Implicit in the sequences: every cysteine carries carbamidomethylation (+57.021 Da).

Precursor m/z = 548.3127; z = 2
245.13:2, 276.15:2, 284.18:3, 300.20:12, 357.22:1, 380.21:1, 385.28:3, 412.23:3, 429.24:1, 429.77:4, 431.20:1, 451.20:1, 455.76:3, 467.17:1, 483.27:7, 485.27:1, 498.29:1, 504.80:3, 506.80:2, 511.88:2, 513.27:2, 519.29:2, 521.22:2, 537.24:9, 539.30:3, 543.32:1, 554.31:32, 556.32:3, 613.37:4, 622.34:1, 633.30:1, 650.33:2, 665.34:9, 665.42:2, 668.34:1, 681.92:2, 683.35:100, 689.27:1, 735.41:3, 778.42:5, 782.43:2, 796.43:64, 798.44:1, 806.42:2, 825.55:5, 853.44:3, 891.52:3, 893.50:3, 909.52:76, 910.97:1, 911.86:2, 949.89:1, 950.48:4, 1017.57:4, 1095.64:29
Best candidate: SVLIEAAQHK, probability 99%
Modified residues: none
Molecular formula: C48H82N14O15
Explained intensity: 74%
Backbone bonds with an ion: 8 of 9
Labelled peaks: y2 (284.18); y3 (412.23); y4 (483.27); y5 (554.31); y6 (683.35); y7 (796.43); y8 (909.52); y9++ (504.80); b3 (300.20); b6 (613.37); y6-H2O (665.34); y7-H2O (778.42); y8-H2O (891.52); parent-H2O++ (539.30)

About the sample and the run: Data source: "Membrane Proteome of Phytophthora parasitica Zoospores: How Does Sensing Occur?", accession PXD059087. Organism(s): Phytophthora nicotianae. Sample conditions: material: zoospore flagella membrane fraction; time: zoospore stage; medium: V8 liquid medium, then 2% water agar for 7 days, zoospores released in water; extract: membrane-enriched (Mem-PER), SDS-PAGE gel band in-gel tryptic digest. Proteolytic enzyme: trypsin. The peptides were measured on timsTOF Pro.